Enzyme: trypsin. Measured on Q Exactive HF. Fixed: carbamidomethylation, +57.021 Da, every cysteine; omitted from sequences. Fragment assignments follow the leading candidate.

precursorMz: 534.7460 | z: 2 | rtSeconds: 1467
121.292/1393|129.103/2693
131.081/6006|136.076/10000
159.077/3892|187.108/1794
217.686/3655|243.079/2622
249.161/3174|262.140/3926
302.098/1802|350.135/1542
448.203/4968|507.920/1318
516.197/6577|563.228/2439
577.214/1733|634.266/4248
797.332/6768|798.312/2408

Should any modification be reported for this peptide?
Modifications to report: none.

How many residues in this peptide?
10 amino acid residues.

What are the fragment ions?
{"262.140": "y2 +DK", "448.203": "y4 +GE", "563.228": "y5 +D", "634.266": "y6 +A", "797.332": "y7 +Y", "159.077": "b2 +SA", "129.103": "y1-H2O", "131.081": "a2", "302.098": "internal DGE", "350.135": "internal YAD", "136.076": "immonium Y"}

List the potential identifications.
SAIYADGEDK
Probability: 0.99
Not ruled out: nothing close

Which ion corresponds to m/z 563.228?
The signal at m/z 563.228 is annotated y5: the last 5 residues (DGEDK), charge 1+.

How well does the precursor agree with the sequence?
theoretical_mz=534.7458; error=+0.3 ppm.

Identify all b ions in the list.
b2.